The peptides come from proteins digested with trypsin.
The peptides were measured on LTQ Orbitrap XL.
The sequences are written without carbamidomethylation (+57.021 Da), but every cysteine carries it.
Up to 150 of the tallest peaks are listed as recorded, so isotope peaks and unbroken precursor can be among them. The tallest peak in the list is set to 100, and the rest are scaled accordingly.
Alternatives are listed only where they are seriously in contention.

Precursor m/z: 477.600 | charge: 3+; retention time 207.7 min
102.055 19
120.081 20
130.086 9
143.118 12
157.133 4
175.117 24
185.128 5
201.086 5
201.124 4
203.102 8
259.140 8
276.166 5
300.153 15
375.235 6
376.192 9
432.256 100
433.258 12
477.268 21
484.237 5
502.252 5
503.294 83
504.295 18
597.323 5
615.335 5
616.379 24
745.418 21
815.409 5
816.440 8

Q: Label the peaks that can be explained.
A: 175.117 is y1, 276.166 is y2, 375.235 is y3, 432.256 is y4, 503.294 is y5, 616.379 is y6, 745.418 is y7, 203.102 is b2, 502.252 is b5, 615.335 is b6, 815.409 is b8, 259.140 is y2-NH3, 484.237 is b5-H2O, 597.323 is b6-H2O, 157.133 is internal LA-CO, 185.128 is internal LA, 201.086 is internal AE, 201.124 is internal VT, 300.153 is internal LAD, 102.055 is immonium E, 433.258 is y4 isotope, 504.295 is y5 isotope

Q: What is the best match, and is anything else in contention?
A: TTLADIAELAGVTR
Assignment confidence: 0.85
Alternatives: TTLADIAEIAGVTR 0.15

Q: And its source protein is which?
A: Probable HTH-type transcriptional regulator TtgR (ttgR, Q88N29), residues 32 to 45.